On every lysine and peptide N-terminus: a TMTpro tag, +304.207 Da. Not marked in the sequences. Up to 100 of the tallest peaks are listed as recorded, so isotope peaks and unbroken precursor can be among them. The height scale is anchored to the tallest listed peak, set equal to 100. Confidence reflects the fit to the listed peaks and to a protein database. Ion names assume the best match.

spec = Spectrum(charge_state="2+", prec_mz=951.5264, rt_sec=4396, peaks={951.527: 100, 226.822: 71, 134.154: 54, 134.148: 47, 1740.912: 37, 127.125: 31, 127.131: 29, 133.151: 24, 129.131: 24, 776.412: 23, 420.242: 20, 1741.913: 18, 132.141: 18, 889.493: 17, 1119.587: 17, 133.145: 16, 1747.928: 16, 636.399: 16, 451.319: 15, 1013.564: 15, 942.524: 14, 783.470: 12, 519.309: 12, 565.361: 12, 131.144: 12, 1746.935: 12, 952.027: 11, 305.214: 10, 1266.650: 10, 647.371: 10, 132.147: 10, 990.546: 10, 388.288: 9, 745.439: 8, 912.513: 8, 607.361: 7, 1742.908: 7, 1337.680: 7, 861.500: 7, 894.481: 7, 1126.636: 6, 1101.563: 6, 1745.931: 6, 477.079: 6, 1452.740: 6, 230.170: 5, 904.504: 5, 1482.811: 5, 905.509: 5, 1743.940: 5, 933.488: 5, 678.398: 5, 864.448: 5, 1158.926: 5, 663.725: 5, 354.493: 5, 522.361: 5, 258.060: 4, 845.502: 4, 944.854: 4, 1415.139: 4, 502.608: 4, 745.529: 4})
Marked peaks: 127.13 [tag reporter] | 127.13 [tag reporter] | 129.13 [tag reporter] | 131.14 [tag reporter] | 132.14 [tag reporter] | 132.15 [tag reporter] | 133.15 [tag reporter] | 133.15 [tag reporter] | 134.15 [tag reporter] | 134.15 [tag reporter] | 305.21 [tag ion] | 420.24 [b1] | 451.32 [y1] | 519.31 [b2] | 565.36 [y2] | 636.40 [y3] | 647.37 [b3] | 776.41 [b4] | 783.47 [y4] | 861.50 [a5] | 889.49 [b5] | 912.51 [y5] | 942.52 [prec-H2O 2+] | 951.53 [prec 2+] | 952.03 [prec 2+ 13C] | 990.55 [b6] | 1013.56 [y6] | 1101.56 [b7-H2O] | 1119.59 [b7] | 1126.64 [y7] | 1266.65 [b8] | 1337.68 [b9] | 1482.81 [y10]
Peptide call: DVQELTEFANK (very high, 99%)
Modifications: only the fixed ones
Chemical formula: C72[13C]14H138N16[15N]4O27
Backbone bonds with an ion: 10 of 10
From protein: Peptidyl-dipeptidase (dcp, Q6MII6)
Position in protein: 314-324
Organism: Bdellovibrio bacteriovorus
Order not shown by the fragments: none

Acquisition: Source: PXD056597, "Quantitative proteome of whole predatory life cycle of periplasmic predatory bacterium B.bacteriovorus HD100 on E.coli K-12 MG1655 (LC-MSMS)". Biological source: Bdellovibrio bacteriovorus HD100. Sample conditions: strain: HD100 and K-12 MG1655; material: cell pellet; genotype: wild type; medium: Ca/HEPES buffer. Digest: trypsin. Acquisition instrument: Orbitrap Fusion Lumos.